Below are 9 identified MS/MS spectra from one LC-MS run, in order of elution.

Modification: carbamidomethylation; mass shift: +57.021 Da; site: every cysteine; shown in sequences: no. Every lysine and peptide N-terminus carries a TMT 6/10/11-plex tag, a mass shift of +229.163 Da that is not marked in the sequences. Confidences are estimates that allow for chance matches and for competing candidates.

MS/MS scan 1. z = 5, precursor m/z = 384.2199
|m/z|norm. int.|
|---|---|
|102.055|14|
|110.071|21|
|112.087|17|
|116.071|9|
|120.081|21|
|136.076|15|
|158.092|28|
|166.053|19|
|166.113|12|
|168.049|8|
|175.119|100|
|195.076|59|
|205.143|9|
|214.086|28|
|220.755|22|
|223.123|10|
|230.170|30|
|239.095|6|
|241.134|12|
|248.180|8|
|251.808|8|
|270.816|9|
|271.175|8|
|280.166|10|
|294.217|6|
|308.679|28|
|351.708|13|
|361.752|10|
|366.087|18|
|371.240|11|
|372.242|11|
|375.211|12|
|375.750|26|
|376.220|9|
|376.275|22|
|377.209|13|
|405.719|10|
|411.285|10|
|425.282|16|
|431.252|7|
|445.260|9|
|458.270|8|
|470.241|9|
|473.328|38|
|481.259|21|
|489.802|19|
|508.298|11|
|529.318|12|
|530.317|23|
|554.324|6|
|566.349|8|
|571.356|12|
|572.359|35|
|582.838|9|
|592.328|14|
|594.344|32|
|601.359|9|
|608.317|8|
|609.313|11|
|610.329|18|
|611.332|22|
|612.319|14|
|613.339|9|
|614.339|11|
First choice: KYVEEGHGIDRR (confidence 99%)
Elemental formula: C78[13C]8H139N23[15N]2O24
Matched intensity: 38%
Protein: Tungsten ABC transporter substrate-binding protein (DQK91_04890, A0A6P1ZKL6)
Taxon: Oceanidesulfovibrio marinus
Interpreted peaks: Imm-E = 102.055, Imm-H = 110.071, Imm-R-NH3 = 112.087, Imm-Y = 136.076, y1-NH3+ = 158.092, y2++ = 166.113, y1+ = 175.119, tag ion = 230.170, y6+++ = 251.808, y7+++ = 270.816, y4++ = 280.166, b1++ = 294.217, y5++ = 308.679, b2++ = 375.750, y6++ = 377.209, y7++ = 405.719, b3++ = 425.282, y8++ = 470.241, b4++ = 489.802, b5++ = 554.324, b6++ = 582.838

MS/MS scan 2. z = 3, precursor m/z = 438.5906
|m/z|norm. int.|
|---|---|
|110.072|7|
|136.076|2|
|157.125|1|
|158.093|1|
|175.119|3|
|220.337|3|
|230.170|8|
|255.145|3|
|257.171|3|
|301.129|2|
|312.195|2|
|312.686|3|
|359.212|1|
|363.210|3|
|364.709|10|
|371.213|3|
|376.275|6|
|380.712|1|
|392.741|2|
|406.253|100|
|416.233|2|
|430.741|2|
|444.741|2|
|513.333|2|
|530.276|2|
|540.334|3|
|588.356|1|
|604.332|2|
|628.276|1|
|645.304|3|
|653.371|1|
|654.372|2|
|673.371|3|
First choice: LTNDQHK (confidence 90%)
Elemental formula: C51[13C]8H98N14[15N]2O17
Matched intensity: 18%
Protein: ABC transporter substrate-binding protein (E8L03_20535, A0ABX6NNF5)
Taxon: Oceanidesulfovibrio marinus
Interpreted peaks: Imm-H = 110.072, tag ion = 230.170, y2++ = 257.171, y3-NH3++ = 312.686, y1+ = 376.275, y2+ = 513.333, b3-H2O+ = 540.334, b4+ = 673.371

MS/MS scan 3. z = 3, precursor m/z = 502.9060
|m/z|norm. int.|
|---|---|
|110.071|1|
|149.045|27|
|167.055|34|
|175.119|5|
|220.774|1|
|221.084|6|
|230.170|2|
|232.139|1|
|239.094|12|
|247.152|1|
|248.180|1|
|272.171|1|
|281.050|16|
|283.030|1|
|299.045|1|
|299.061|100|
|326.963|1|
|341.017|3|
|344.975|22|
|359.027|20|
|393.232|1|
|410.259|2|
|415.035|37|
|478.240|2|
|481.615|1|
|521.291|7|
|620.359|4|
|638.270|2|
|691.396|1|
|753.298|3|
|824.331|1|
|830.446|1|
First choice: YQVANCYM[Oxidation]GR (confidence 90%)
Elemental formula: C61[13C]4H100N17[15N]O19S2
Matched intensity: 8%
Interpreted peaks: y1+ = 175.119, tag ion = 230.170, y2+ = 232.139, b1+ = 393.232, y4-CH4SO+ = 478.240, b2+ = 521.291, b3+ = 620.359, y5-CH4SO+ = 638.270, b4+ = 691.396

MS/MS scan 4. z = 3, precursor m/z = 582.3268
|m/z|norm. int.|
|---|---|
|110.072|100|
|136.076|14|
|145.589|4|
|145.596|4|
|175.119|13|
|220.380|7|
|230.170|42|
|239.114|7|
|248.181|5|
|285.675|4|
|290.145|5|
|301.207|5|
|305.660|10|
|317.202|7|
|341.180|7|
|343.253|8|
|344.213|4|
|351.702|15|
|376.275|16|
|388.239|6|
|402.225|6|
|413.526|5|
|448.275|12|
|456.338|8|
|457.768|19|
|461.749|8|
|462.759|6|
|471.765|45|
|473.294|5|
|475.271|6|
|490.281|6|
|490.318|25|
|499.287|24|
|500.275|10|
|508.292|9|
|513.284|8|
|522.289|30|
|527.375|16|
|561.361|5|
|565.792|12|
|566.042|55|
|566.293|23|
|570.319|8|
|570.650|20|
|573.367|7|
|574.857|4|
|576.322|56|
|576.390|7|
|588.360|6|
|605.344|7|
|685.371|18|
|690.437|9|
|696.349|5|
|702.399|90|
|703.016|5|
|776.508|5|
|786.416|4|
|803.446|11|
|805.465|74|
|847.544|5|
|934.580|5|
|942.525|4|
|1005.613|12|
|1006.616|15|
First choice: LLAYDHTPDKN (confidence 99%)
Elemental formula: C73[13C]8H127N17[15N]2O23
Matched intensity: 61%
Interpreted peaks: Imm-H = 110.072, Imm-Y = 136.076, tag ion = 230.170, internal HT = 239.114, b1+ = 343.253, y4++ = 351.702, y5++ = 402.225, b2+ = 456.338, y6-H2O++ = 461.749, b6-H2O++ = 462.759, b6++ = 471.765, y2-NH3+ = 473.294, y2+ = 490.318, b7-H2O++ = 513.284, b7++ = 522.289, b3+ = 527.375, prec-H2O+++ = 576.322, y3+ = 605.344, y4-NH3+ = 685.371, b4+ = 690.437, y4+ = 702.399, y5-NH3+ = 786.416, y5+ = 803.446, b5+ = 805.465, b6+ = 942.525

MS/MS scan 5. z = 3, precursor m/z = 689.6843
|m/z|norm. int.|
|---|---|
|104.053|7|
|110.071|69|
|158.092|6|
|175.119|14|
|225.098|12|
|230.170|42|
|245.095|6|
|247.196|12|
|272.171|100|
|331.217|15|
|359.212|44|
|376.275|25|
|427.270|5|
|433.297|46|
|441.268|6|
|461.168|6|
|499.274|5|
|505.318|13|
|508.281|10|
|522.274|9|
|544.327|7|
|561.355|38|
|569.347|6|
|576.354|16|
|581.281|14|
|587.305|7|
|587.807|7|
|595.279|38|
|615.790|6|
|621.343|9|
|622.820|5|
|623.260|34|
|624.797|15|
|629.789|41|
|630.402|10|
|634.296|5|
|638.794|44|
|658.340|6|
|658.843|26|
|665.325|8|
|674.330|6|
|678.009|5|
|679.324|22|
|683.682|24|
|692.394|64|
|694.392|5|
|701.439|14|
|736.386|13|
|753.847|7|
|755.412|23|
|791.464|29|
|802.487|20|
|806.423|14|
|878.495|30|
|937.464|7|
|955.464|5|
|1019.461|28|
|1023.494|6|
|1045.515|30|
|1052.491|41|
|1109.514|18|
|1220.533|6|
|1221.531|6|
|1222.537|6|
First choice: YEVANMDHSVMQGK (confidence 98%)
Elemental formula: C83[13C]8H145N21[15N]2O27S2
Matched intensity: 47%
Interpreted peaks: Imm-M = 104.053, Imm-H = 110.071, internal HS = 225.098, tag ion = 230.170, y1+ = 376.275, y2+ = 433.297, y7-H2O++ = 499.274, y7++ = 508.281, b2+ = 522.274, y3-NH3+ = 544.327, y3+ = 561.355, b8++ = 595.279, b3+ = 621.343, b9-H2O++ = 629.789, b9++ = 638.794, b10-H2O++ = 679.324, prec-H2O+++ = 683.682, b11++ = 753.847, y5+ = 791.464, b5+ = 806.423, y6+ = 878.495, b6+ = 937.464, b7+ = 1052.491

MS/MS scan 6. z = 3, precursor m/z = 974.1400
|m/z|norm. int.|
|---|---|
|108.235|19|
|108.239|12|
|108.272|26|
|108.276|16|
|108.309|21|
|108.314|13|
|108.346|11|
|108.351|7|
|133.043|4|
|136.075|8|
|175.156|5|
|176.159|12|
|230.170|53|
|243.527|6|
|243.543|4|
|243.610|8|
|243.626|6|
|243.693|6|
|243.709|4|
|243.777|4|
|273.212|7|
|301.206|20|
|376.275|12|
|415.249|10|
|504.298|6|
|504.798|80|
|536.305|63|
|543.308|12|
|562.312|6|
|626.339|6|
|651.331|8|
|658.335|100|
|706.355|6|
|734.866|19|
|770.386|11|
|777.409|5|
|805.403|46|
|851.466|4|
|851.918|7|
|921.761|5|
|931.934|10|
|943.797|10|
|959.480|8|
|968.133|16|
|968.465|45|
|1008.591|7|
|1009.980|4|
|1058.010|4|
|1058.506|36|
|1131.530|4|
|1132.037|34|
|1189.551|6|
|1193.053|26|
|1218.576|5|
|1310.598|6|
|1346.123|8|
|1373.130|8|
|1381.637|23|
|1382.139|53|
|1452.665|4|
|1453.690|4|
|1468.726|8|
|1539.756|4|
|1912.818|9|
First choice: ANQDFPGVCYAGCQDKDCK (confidence 99%)
Elemental formula: C115[13C]12H197N30[15N]3O39S3
Matched intensity: 72%
Protein: DNA-binding protein (DQK91_02455, A0A6P1ZLI1)
Taxon: Oceanidesulfovibrio marinus
Interpreted peaks: Imm-C(cam) = 133.043, Imm-Y = 136.075, tag ion = 230.170, a1+ = 273.212, b1+ = 301.206, y1+ = 376.275, b2+ = 415.249, y4++ = 504.798, y2+ = 536.305, b3+ = 543.308, y5++ = 562.312, y6++ = 626.339, y3+ = 651.331, b4+ = 658.335, y7++ = 706.355, y8++ = 734.866, y9++ = 770.386, a5+ = 777.409, b5+ = 805.403, y10++ = 851.918, y11++ = 931.934, b7+ = 959.480, prec-H2O+++ = 968.133, prec-NH3+++ = 968.465, y4+ = 1008.591, y13++ = 1009.980, y14++ = 1058.506, y15++ = 1132.037, y16++ = 1189.551, b17++ = 1193.053, b9+ = 1218.576, y18++ = 1310.598, b10+ = 1381.637, b11+ = 1452.665, y8+ = 1468.726, y9+ = 1539.756, b15+ = 1912.818

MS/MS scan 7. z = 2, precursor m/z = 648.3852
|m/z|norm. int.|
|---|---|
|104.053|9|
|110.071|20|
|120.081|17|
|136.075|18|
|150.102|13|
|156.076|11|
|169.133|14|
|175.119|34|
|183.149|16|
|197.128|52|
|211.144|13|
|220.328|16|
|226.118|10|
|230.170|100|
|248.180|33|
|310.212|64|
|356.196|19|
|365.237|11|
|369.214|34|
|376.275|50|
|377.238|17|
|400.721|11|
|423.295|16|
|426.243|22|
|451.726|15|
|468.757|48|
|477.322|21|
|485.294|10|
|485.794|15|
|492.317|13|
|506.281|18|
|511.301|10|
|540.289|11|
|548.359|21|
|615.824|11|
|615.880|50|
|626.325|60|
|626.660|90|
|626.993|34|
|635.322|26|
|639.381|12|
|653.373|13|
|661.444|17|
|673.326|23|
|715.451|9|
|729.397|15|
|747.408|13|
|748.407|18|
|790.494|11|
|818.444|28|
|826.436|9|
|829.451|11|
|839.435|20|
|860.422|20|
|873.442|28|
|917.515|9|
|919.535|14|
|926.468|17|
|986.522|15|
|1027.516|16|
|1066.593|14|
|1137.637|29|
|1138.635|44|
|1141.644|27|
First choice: FEELATK (confidence 99%)
Elemental formula: C54[13C]8H100N10[15N]2O17
Matched intensity: 23%
Interpreted peaks: Imm-F = 120.081, tag ion = 230.170, y1+ = 376.275, b1+ = 377.238, y2+ = 477.322, b2+ = 506.281, y3+ = 548.359, b3+ = 635.322, prec-H2O++ = 639.381, y4+ = 661.444, b4+ = 748.407, y5+ = 790.494, y6+ = 919.535
Probable second peptide in the scan: TDLTSAVTSGELNPGPR/3 at m/z 648.68, with y1+ = 175.119, y4+ = 426.243, y5+ = 540.289, y6+ = 653.373, b5+ = 747.408, b6+ = 818.444, y8+ = 839.435, b7+ = 917.515, y9+ = 926.468, y10+ = 1027.516

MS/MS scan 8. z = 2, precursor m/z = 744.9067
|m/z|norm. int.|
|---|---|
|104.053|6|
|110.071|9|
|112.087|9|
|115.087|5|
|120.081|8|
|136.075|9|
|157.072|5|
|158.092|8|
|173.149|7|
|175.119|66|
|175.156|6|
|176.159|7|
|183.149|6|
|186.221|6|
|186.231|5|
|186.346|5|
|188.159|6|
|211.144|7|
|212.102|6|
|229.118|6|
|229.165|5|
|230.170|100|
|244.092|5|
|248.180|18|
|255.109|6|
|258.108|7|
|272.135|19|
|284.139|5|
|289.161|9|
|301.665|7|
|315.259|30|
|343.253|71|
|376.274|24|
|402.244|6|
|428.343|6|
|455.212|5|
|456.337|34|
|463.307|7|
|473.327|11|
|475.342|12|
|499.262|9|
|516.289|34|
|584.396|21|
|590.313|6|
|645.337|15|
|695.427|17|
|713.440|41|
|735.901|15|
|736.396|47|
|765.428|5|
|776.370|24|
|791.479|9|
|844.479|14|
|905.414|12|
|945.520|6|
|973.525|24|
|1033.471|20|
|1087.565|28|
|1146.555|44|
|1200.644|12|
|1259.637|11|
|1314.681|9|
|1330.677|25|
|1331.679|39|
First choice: LLQEMENINR (confidence 99%)
Elemental formula: C60[13C]4H110N17[15N]O20S
Matched intensity: 70%
Protein: Phosphate uptake regulator PhoU (DQK91_12530, A0A6P1ZI39)
Taxon: Oceanidesulfovibrio marinus
Interpreted peaks: Imm-M = 104.053, Imm-R-NH3 = 112.087, y1-NH3+ = 158.092, y1+ = 175.119, tag ion = 230.170, internal EN = 244.092, internal QE = 258.108, y2-NH3+ = 272.135, y2+ = 289.161, a1+ = 315.259, b1+ = 343.253, y3+ = 402.244, a2+ = 428.343, b2+ = 456.337, y4-NH3+ = 499.262, y4+ = 516.289, b3+ = 584.396, b4-H2O+ = 695.427, b4+ = 713.440, prec-H2O++ = 735.901, prec-NH3++ = 736.396, y6+ = 776.370, b5+ = 844.479, y7+ = 905.414, a6+ = 945.520, b6+ = 973.525, y8+ = 1033.471, b7+ = 1087.565, y9+ = 1146.555, b8+ = 1200.644, b9+ = 1314.681

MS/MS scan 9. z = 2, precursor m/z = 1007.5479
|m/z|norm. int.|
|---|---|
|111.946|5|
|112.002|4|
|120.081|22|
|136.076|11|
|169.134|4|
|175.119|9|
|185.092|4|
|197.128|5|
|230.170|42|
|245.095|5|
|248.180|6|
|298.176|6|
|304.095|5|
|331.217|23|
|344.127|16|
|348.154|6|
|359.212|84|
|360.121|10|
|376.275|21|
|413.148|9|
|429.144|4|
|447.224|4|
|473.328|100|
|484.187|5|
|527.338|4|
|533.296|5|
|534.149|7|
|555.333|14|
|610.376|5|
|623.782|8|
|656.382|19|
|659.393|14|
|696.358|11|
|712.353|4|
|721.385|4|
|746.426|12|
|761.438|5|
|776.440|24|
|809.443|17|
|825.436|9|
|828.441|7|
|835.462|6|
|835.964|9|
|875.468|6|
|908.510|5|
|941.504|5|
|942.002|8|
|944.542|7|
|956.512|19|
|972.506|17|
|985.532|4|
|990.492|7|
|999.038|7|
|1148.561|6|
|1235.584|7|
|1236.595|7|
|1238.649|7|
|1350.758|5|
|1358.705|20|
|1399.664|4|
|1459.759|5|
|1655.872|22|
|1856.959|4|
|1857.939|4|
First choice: EPVTPEQLDALFQAAR (confidence 90%)
Elemental formula: C87[13C]4H145N22[15N]O28
Matched intensity: 42%
Protein: Nitroreductase domain-containing protein (DQK91_16410, A0A6P1ZDI9)
Taxon: Oceanidesulfovibrio marinus
Interpreted peaks: Imm-F = 120.081, y1+ = 175.119, tag ion = 230.170, internal PVT = 298.176, a1+ = 331.217, b1+ = 359.212, internal DALF = 447.224, a3+ = 527.338, b3+ = 555.333, b4+ = 656.382, y7+ = 776.440, y15++ = 828.441, prec-NH3++ = 999.038, b9+ = 1238.649, y12+ = 1358.705, y13+ = 1459.759, y15+ = 1655.872

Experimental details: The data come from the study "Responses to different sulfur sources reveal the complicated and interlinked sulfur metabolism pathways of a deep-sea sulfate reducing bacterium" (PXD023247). The sample was sourced from Oceanidesulfovibrio marinus. Protease for the digest: trypsin. MS2 spectra: HCD, acquired on Q Exactive Plus.